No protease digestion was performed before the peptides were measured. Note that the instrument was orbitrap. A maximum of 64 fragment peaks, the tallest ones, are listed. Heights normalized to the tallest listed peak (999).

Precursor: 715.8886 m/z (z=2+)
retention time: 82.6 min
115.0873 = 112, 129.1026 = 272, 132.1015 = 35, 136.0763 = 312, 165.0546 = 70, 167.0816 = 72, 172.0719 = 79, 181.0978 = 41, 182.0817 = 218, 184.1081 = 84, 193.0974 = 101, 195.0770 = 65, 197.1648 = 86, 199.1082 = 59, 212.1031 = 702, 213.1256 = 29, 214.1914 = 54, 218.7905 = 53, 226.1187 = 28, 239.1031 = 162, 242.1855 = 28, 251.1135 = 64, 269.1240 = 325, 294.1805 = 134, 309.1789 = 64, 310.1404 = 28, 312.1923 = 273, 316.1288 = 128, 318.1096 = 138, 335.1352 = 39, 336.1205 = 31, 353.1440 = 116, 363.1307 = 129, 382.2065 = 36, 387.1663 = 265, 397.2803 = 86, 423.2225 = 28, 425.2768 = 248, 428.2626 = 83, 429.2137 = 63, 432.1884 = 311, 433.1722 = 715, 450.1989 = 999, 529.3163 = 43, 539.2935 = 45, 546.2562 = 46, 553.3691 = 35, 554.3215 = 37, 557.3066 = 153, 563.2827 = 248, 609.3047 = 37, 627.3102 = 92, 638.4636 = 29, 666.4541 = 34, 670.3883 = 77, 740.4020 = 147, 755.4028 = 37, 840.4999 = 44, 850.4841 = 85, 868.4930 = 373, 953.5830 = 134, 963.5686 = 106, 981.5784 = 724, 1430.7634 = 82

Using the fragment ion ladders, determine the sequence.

The precursor has m/z 715.8886 and charge 2+, which gives a neutral mass of 1429.763 Da.

Reading from the C-terminal end, the y series starts at water plus a proton (19.018):
y1 182.0817: +163.0639 = Y
y2 239.1031: +57.0214 = G
y3 353.1440: +114.0409 = N
y4 450.1989: +97.0549 = P
y5 563.2827: +113.0838 = L/I
What remains between the final y ion and the whole peptide (MH+)? 867.49 = unidentified residues

Reading from the N-terminal end, the b series starts at a proton (1.007):
b2 242.1855: +241.1782 = a gap (could be K + L/I, in either order)
b3 428.2626: +186.0771 = W
b4 557.3066: +129.0440 = E
b6 755.4028: +198.0962 = a gap (could be P + T, in either order)
b7 868.4930: +113.0902 = L/I
b8 981.5784: +113.0854 = L/I

Combined: <241.1782>WE<198.0962>LLPNGY. These steps give only the mass of each gap. Read L as L or I.

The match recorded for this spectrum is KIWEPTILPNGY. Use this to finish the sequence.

The gap of 241.1782 is KI, calculated 241.179.
The gap of 198.0962 is PT, calculated 198.100.
The whole peptide comes to 1429.761 Da, against 1429.763 measured.

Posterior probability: 99%
Assignments: 136.08: imm Y, 172.07: internal NG, 181.10: internal PT-H2O, 182.08: y1, 184.11: internal PN-CO, 199.11: internal PT, 212.10: internal PN, 214.19: a2, 239.10: y2, 242.19: b2, 269.12: internal PNG, 294.18: internal PTI-H2O, 312.19: internal PTI, 316.13: internal WE, 335.14: y3-H2O, 336.12: y3-NH3, 353.14: y3, 382.21: internal LPNG, 425.28: internal PTIL, 428.26: b3, 429.21: internal IWE, 432.19: y4-H2O, 433.17: y4-NH3, 450.20: y4, 529.32: a4, 539.29: b4-H2O, 546.26: y5-NH3, 557.31: b4, 563.28: y5, 755.40: b6, 840.50: a7, 850.48: b7-H2O, 868.49: b7, 953.58: a8, 963.57: b8-H2O, 981.58: b8, 1430.76: precursor